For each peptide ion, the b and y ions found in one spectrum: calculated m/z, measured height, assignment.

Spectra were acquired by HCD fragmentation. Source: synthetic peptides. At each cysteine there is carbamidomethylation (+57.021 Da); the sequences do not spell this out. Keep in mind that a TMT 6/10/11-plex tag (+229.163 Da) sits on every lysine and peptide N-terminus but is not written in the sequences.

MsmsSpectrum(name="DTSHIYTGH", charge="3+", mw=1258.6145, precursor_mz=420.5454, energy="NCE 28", x=[156.077,213.098,295.650,314.146,335.672,345.197,364.180,392.214,446.245,458.220,473.745,477.209,524.269,533.277,552.780,590.293,670.336,727.352,783.420], rel_int=[100,27,2,24,67,9,12,21,11,3,6,65,2,85,12,31,60,2,6], label=["y_1","y_2","y_5 2+","y_3","b_4 2+","b_1","y_6 2+","b_5 2+","b_2","y_8 2+","b_6 2+","y_4","b_7 2+","b_3","b_8 2+","y_5","b_4","y_6","b_5"])

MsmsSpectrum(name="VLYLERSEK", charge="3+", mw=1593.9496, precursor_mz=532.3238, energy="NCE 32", x=[296.679,329.239,374.729,376.276,439.251,442.323,495.793,502.311,505.318,545.827,577.324,592.350,605.386,610.348,633.866,718.470,847.513], rel_int=[5,36,100,56,5,40,7,57,32,7,17,78,68,22,60,33,26], label=["y_3 2+","b_1","y_4 2+","y_1","y_5 2+","b_2","y_6 2+","b_6 2+","y_2","b_7 2+","y_7 2+","y_3","b_3","b_8 2+","y_8 2+","b_4","b_5"])

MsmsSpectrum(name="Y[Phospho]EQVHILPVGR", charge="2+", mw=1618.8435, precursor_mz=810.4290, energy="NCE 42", x=[175.119,232.140,271.176,331.209,428.262,473.200,483.718,540.260,541.346,574.333,596.802,602.242,654.430,730.301,791.489,829.369,890.557,966.428,1018.616,1079.512,1147.658,1192.596], rel_int=[59,23,14,7,100,31,62,6,50,3,4,35,24,88,39,86,13,43,13,12,10,4], label=["y_1","y_2","y_5 2+","y_3","y_4","b_1","b_5 2+","b_6 2+","y_5","y_10 2+","b_7 2+","b_2","y_6","b_3","y_7","b_4","y_8","b_5","y_9","b_6","y_10","b_7"])

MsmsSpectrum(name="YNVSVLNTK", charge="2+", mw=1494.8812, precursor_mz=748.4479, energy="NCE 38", x=[376.276,393.234,477.323,507.276,591.366,606.345,693.377,704.450,792.445,803.519,890.551,905.529,989.619,1019.572,1103.662,1120.620], rel_int=[76,69,44,100,59,53,84,69,71,24,56,45,17,22,22,10], label=["y_1","b_1","y_2","b_2","y_3","b_3","b_4","y_4","b_5","y_5","y_6","b_6","y_7","b_7","y_8","b_8"])

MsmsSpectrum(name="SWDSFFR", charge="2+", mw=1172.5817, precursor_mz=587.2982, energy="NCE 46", x=[175.119,317.202,322.187,469.256,503.282,556.288,618.308,671.315,705.341,852.409,857.394], rel_int=[70,30,11,5,12,55,100,6,35,4,3], label=["y_1","b_1","y_2","y_3","b_2","y_4","b_3","y_5","b_4","b_5","y_6"])

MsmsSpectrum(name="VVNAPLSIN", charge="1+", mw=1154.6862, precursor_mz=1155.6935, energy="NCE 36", x=[133.061,246.145,329.239,333.177,428.307,542.350,543.314,613.387,614.351,710.440,823.524,910.556,1023.640], rel_int=[3,1,51,1,38,100,7,57,2,8,14,16,2], label=["y_1","y_2","b_1","y_3","b_2","b_3","y_5","b_4","y_6","b_5","b_6","b_7","b_8"])

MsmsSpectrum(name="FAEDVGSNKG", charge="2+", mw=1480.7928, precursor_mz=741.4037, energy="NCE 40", x=[377.239,433.297,448.276,547.340,577.318,634.372,691.394,692.345,790.462,848.435,905.489,935.467,1034.532,1049.510,1105.569], rel_int=[51,20,23,13,19,14,37,100,36,12,11,6,9,7,13], label=["b_1","y_2","b_2","y_3","b_3","y_4","y_5","b_4","y_6","b_6","y_7","b_7","y_8","b_8","y_9"])

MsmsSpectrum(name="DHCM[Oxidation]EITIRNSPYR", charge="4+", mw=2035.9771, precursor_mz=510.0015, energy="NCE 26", x=[175.119,241.632,321.647,395.165,459.686,482.256,503.775,519.250,560.317,624.838,698.356,778.371], rel_int=[25,25,50,25,25,100,50,100,75,100,75,25], label=["y_1","b_2 2+","b_3 2+","b_4 2+","b_5 2+","b_2","y_8 2+","y_12 3+","y_9 2+","y_10 2+","y_11 2+","y_12 2+"])